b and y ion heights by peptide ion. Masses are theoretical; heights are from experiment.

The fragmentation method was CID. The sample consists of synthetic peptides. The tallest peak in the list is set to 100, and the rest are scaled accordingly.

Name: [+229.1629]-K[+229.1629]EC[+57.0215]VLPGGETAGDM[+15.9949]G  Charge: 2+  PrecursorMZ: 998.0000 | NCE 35
(466.160 1) (y(5))
(567.208 2) (y(6))
(587.428 4) (b(1))
(621.868 1) (b(7)++)
(650.378 2) (b(8)++)
(714.900 13) (b(9)++)
(716.471 6) (b(2))
(765.424 12) (b(10)++)
(800.942 12) (b(11)++)
(810.293 1) (y(9))
(829.453 9) (b(12)++)
(876.501 3) (b(3))
(886.966 97) (b(13)++)
(907.346 49) (y(10))
(960.484 12) (b(14)++)
(975.570 25) (b(4))
(1020.430 4) (y(11))
(1088.654 100) (b(5))
(1185.707 1) (b(6))
(1242.728 4) (b(7))
(1299.750 3) (b(8))
(1428.792 7) (b(9))
(1529.840 3) (b(10))
(1600.877 2) (b(11))

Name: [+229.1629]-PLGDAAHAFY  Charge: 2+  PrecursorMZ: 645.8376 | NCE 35
(329.150 1) (y(2))
(446.248 71) (b(7)++)
(481.766 100) (b(8)++)
(537.246 3) (y(4))
(555.301 55) (b(9)++)
(612.355 12) (b(4))
(679.320 3) (y(6))
(683.393 5) (b(5))
(754.430 36) (b(6))
(891.489 6) (b(7))
(962.526 2) (b(8))

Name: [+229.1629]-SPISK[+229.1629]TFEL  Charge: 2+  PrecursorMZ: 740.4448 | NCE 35
(317.202 19) (b(1))
(486.318 8) (b(5)++)
(527.339 7) (b(3))
(536.842 14) (b(6)++)
(582.347 4) (y(8)++)
(610.376 28) (b(7)++)
(614.371 3) (b(4))
(674.897 100) (b(8)++)
(866.518 5) (y(5))
(953.551 11) (y(6))
(1066.635 2) (y(7))
(1163.687 48) (y(8))

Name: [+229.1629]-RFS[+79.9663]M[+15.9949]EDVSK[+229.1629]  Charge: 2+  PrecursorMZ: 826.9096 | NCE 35
(376.276 21) (y(1))
(386.271 14) (b(1))
(424.190 2) (b(4)++)
(463.308 16) (y(2))
(533.340 8) (b(2))
(546.225 1) (b(6)++)
(562.376 100) (y(3))
(595.759 1) (b(7)++)
(634.278 4) (y(8)++)
(639.275 14) (b(8)++)
(677.403 16) (y(4))
(700.338 10) (b(3))
(806.446 17) (y(5))
(847.373 3) (b(4))
(953.481 22) (y(6))
(976.416 10) (b(5))
(1091.443 50) (b(6))
(1120.479 5) (y(7))
(1190.511 13) (b(7))
(1267.548 6) (y(8))
(1277.543 3) (b(8))

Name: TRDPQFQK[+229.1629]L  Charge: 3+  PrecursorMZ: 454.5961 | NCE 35
(132.102 2) (y(1))
(258.156 2) (b(2))
(299.651 13) (b(5)++)
(309.213 9) (y(3)++)
(373.183 70) (b(3))
(382.747 55) (y(4)++)
(437.214 98) (b(7)++)
(489.360 62) (y(2))
(495.303 60) (y(6)++)
(552.816 13) (y(7)++)
(598.294 45) (b(5))
(615.843 100) (b(8)++)
(617.418 36) (y(3))
(745.363 6) (b(6))
(764.487 9) (y(4))